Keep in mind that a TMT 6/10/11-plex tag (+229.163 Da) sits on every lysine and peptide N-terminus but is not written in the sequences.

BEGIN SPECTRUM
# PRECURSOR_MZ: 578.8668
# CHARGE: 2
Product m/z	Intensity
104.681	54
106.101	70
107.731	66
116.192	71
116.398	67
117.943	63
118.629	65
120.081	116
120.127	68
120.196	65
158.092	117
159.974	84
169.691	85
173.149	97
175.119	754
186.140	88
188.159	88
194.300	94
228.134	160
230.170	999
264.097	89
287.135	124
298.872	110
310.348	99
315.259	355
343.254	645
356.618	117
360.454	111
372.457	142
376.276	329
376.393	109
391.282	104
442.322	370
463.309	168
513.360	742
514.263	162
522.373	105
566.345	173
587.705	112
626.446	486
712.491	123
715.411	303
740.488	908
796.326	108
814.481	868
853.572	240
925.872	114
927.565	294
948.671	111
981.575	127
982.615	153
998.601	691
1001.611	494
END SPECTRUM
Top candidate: IVALNLER [0.99]
Modifications: only the fixed ones
Calculated mass: 1155.7178 Da
Mass error: +1.0 ppm
Cleavages seen: 7 of 7
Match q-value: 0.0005
Precursor neutral mass: 1155.719 Da
Order taken from the database: none
Peak annotations: [(158.092, "y1-NH3"), (175.119, "y1"), (228.134, "int LN"), (230.170, "cleaved tag"), (287.135, "y2-NH3"), (315.259, "a1"), (343.254, "b1"), (442.322, "b2"), (513.360, "b3"), (514.263, "y4-NH3"), (626.446, "b4"), (712.491, "a5"), (715.411, "y6"), (740.488, "b5"), (814.481, "y7"), (853.572, "b6"), (982.615, "b7")]

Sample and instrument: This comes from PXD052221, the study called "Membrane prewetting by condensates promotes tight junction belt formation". Taxonomy: Canis lupus familiaris. APEX2 biotin-phenol labelling, SP3 digestion with trypsin, TMT10plex labelling, high-pH fractionation into 6 fractions, nanoLC on Orbitrap Fusion Lumos, data-dependent acquisition. Experimental condition: strain: MDCK-II. The digest was prepared with trypsin. Instrument = Orbitrap Fusion Lumos.